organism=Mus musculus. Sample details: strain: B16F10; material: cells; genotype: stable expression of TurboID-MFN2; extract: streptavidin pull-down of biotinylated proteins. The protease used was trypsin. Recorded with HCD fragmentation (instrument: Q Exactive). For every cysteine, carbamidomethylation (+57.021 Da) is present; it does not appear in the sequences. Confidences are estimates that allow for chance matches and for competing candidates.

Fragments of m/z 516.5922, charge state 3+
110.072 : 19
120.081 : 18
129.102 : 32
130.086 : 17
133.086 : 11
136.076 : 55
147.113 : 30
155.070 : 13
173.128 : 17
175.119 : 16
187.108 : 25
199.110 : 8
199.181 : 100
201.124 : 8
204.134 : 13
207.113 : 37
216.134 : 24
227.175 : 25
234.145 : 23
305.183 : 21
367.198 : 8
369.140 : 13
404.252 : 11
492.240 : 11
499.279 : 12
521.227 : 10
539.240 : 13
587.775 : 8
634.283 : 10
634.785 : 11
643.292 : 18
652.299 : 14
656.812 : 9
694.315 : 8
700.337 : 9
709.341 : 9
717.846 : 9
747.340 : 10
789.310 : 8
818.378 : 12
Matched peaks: 110.072 = imm H, 129.102 = y1-H2O, 130.086 = y1-NH3, 147.113 = y1, 199.181 = a2, 216.134 = y2-H2O, 227.175 = b2, 234.145 = y2, 305.183 = y3, 404.252 = y4, 539.240 = y5-H2O, 587.775 = y10-H2O²⁺, 652.299 = y11-H2O²⁺, 694.315 = y6, 709.341 = y12-NH3²⁺, 717.846 = y12²⁺
Proposed peptide: LLEEQLQHEVASK and an aluminium ion in place of three protons (+23.958 Da), position not fixed by the fragments, 90%
From protein: Kinectin (Ktn1, Q61595)
Protein's organism: Mus musculus
Measured neutral mass: 1546.755 Da